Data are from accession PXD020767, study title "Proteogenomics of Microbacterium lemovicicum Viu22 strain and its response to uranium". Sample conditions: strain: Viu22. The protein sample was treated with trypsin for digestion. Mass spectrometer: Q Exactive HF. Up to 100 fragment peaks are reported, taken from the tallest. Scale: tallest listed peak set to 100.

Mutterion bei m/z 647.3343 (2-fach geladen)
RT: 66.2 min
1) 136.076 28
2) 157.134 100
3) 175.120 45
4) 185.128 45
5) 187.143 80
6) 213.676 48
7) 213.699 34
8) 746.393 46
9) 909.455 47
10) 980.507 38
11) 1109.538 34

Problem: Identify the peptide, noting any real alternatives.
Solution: LAEAYNC[Carbamidomethyl]LAIR
Reliability: 0.99
Alternative assignments: none found

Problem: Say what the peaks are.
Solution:
m/z 175.120: y1
m/z 746.393: y6
m/z 909.455: y7
m/z 980.507: y8
m/z 1109.538: y9
m/z 185.128: b2
m/z 157.134: a2
m/z 136.076: imm. Y

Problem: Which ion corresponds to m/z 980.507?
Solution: The annotation at m/z 980.507 is y8, which stands for the last 8 residues (AYNCLAIR), charge 1+.

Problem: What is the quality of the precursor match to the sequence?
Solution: Using the theoretical m/z of 647.3346, one obtains an error of -0.5 ppm.